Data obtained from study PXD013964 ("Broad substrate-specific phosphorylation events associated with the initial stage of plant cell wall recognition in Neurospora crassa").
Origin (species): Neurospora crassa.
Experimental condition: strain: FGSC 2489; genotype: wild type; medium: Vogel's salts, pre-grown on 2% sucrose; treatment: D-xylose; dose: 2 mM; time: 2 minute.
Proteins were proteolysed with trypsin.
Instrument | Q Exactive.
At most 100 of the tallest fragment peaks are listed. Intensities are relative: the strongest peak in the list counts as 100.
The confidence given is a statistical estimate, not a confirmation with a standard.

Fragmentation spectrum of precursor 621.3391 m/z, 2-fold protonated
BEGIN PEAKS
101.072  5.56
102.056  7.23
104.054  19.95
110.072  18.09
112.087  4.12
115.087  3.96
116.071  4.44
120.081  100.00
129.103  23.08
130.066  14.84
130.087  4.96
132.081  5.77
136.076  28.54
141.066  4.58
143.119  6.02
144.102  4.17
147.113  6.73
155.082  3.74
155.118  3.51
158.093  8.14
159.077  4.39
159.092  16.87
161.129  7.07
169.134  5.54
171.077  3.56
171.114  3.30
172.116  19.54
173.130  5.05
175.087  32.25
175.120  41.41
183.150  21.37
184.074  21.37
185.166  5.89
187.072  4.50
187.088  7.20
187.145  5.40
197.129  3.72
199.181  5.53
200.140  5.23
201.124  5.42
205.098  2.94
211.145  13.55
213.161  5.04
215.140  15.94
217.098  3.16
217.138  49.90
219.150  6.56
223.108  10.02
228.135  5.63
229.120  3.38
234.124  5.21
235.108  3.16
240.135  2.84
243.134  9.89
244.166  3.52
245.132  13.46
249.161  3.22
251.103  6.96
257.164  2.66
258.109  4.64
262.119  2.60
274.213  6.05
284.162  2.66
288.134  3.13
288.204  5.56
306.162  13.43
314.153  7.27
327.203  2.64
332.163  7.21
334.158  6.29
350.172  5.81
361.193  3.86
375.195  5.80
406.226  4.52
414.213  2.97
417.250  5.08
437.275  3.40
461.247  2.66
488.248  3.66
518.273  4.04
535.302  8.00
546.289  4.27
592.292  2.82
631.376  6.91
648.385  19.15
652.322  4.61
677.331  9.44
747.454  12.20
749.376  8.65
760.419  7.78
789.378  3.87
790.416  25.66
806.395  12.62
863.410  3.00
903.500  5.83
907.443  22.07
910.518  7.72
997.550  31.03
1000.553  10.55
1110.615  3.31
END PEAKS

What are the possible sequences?
#1 MLSYVINFVR (prob. 0.99)

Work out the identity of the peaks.
mz,ion
120.081,F immonium
217.138,a2+
175.120,y1+
997.550,y8+
136.076,Y immonium
104.054,M immonium
648.385,y5+
245.132,b2+
747.454,y6+
158.093,y1-NH3+
535.302,y4+
910.518,y7+
314.153,b3-H2O+
332.163,b3+
350.172,internal SYV
112.087,R-NH3 immonium
518.273,y4-NH3+
257.164,y2-NH3+
327.203,internal VIN

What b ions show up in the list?
b2 and b3.

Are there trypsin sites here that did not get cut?
There are none.